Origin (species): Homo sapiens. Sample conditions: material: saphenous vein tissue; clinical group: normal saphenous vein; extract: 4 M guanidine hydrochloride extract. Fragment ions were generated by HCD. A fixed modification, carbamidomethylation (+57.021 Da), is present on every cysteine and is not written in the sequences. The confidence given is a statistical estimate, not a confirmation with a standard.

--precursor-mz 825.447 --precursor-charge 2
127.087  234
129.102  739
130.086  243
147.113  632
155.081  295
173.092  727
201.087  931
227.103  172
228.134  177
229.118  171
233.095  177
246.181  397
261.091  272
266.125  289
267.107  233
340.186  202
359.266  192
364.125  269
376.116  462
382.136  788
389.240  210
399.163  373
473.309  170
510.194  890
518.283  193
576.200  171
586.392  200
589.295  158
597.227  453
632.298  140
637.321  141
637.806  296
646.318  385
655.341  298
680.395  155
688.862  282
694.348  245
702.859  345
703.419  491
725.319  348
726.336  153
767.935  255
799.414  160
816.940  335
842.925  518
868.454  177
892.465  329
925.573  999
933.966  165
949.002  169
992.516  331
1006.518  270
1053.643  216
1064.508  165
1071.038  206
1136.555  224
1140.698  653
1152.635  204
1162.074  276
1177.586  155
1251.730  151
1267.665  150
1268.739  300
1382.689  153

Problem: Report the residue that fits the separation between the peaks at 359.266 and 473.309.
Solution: Taking the difference yields 114.043, in agreement with asparagine (N), residue mass 114.043.

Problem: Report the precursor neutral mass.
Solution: Taking the proton mass 1.00728 off the m/z and then multiplying by 2 gives 1648.879 Da.

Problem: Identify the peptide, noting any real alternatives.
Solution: DEHQSKPEILNLVK
Confidence: 99%

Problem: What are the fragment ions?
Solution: [(147.113, "y1"), (246.181, "y2"), (359.266, "y3"), (473.309, "y4"), (586.392, "y5"), (925.573, "y8"), (1140.698, "y10"), (703.419, "y12^2+"), (767.935, "y13^2+"), (382.136, "b3"), (510.194, "b4"), (597.227, "b5"), (725.319, "b6"), (1064.508, "b9"), (1177.586, "b10"), (589.295, "b10^2+"), (646.318, "b11^2+"), (702.859, "b12^2+"), (129.102, "y1-H2O"), (130.086, "y1-NH3"), (1251.730, "y11-NH3"), (364.125, "b3-H2O"), (637.806, "b11-NH3^2+"), (694.348, "b12-NH3^2+"), (816.940, "precursor-NH3^2+"), (227.103, "int. PE"), (228.134, "int. LN"), (266.125, "int. HQ"), (267.107, "int. EH"), (340.186, "int. PEI"), (680.395, "int. PEILNL")]
Probable second peptide in the scan: AEMEDLVSSKDDVGKNVHELEK, charge 3, m/z 824.74; its peaks: b2 201.087, y3 389.240, y4 518.283, b5 576.200, y5 655.341, y7 868.454, y10 1152.635, y11 1267.665, y12 1382.689